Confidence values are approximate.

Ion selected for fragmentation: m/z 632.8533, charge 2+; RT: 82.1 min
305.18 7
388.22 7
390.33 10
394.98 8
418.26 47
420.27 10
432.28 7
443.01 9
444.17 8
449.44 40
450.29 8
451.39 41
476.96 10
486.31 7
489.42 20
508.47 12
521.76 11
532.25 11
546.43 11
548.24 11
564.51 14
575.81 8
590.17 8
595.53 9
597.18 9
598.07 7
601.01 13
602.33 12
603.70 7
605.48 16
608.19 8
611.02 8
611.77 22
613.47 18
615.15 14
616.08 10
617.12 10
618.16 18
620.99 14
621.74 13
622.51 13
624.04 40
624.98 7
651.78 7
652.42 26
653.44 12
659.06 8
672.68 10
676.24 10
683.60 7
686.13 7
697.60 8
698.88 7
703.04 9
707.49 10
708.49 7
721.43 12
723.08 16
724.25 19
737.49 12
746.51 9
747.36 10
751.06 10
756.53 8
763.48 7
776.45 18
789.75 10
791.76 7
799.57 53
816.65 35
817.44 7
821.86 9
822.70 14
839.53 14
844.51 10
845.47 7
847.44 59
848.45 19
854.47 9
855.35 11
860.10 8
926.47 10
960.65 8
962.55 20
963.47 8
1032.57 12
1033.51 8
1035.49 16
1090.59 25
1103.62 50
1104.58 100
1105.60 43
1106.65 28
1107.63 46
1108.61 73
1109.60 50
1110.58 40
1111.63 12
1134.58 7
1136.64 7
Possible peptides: {"(tmtpro)-LAYFYQR": 0.98}
Formula: C55[13C]7H90N12[15N]2O14 | Error: -1.3 ppm | Matched intensity: 22% | Bond coverage: 6 of 6 | Order taken from the database: none
Annotation:
  390.33 a1
  418.26 b1
  489.42 b2
  613.47 y4
  624.04 precursor-H2O 2+
  652.42 b3
  653.44 b3 13C
  776.45 y5
  799.57 b4
  847.44 y6
  848.45 y6 13C
  962.55 b5
  963.47 b5 13C
  1090.59 b6

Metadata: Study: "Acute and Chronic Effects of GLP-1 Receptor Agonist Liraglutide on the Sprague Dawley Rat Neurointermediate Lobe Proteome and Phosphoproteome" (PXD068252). Source organism: Rattus norvegicus. Sample conditions: material: neurointermediate lobe of pituitary; strain: Sprague Dawley; fraction: 12. Protease for the digest: trypsin. Fragmentation by CID; spectra measured on Orbitrap Fusion Lumos. Expect fragment mass errors of up to 0.5 m/z.